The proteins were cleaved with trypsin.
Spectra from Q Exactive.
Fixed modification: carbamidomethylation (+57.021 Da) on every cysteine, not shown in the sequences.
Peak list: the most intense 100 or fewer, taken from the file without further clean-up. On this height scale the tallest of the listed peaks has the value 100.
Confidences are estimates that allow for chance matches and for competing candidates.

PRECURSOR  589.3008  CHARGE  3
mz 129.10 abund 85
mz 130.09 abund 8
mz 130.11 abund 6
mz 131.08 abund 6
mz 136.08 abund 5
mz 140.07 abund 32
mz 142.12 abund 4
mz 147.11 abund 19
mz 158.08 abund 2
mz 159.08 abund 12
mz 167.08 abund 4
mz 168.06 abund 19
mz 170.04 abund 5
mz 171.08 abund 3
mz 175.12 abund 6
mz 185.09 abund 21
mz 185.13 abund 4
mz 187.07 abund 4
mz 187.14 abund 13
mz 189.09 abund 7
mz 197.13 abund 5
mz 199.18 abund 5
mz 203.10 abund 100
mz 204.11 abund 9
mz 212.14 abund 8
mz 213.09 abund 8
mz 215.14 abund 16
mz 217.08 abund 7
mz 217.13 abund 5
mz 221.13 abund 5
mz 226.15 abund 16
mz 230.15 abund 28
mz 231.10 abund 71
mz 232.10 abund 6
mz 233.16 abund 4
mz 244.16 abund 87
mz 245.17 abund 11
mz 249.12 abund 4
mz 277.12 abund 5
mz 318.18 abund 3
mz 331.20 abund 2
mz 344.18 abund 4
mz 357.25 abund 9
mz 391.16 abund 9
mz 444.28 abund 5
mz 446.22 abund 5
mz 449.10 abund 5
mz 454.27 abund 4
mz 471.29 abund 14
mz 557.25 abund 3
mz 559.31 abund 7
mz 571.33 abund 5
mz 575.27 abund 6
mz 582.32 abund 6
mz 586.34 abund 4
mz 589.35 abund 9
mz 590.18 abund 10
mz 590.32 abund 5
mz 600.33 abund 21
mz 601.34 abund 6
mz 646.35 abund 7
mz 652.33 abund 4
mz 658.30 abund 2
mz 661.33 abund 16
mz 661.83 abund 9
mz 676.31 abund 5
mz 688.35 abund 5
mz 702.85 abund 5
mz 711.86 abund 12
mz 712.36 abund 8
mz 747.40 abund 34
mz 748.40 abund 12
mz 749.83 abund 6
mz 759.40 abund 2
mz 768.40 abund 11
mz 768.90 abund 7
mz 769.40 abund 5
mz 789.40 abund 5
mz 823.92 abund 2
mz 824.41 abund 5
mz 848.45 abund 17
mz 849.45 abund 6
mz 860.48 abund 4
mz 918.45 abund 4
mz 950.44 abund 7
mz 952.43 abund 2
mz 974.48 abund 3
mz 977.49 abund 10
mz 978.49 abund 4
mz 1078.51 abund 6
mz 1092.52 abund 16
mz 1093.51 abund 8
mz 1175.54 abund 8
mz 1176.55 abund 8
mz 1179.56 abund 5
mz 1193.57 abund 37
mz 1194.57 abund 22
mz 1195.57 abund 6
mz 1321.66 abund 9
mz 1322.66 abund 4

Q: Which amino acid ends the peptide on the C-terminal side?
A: K, lysine.

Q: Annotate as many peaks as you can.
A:
147.11 y1 +K
244.16 y2 +P
357.25 y3 +L
471.29 y4 +N
600.33 y5 +E
747.40 y6 +F
848.45 y7 +T
977.49 y8 +E
1092.52 y9 +D
1193.57 y10 +T
1321.66 y11 +K
661.33 y11^2+
711.86 y12^2+ +T
768.40 y13^2+ +I
231.10 b2 +TE
344.18 b3 +I
789.40 b7
918.45 b8 +E
129.10 y1-H2O
130.09 y1-NH3
226.15 y2-H2O
454.27 y4-NH3
582.32 y5-H2O
1175.54 y10-H2O
652.33 y11-H2O^2+
702.85 y12-H2O^2+
759.40 y13-H2O^2+
823.92 y14-H2O^2+
824.41 y14-NH3^2+
213.09 b2-H2O
575.27 b10-NH3^2+
203.10 a2
187.14 IT-CO internal
189.09 TD-CO internal
197.13 IT-H2O internal
212.14 TK-H2O internal
215.14 IT internal
217.08 TD internal
221.13 TF-CO internal
230.15 TK internal
249.12 TF internal
277.12 FE internal
331.20 TKT internal
391.16 FEN internal
444.28 ITKT internal
446.22 TKTD internal
130.11 y1-H2O isotope
204.11 a2 isotope
232.10 b2 isotope
245.17 y2 isotope
601.34 y5 isotope
661.83 y11^2+ isotope
712.36 y12^2+ isotope
768.90 y13^2+ isotope
769.40 y13^2+ 2nd isotope
849.45 y7 isotope
978.49 y8 isotope
1176.55 y10-H2O isotope
1194.57 y10 isotope
1195.57 y10 2nd isotope
1322.66 y11 isotope

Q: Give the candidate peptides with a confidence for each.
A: TEITKTDETFENLPK
Confidence in the match: very high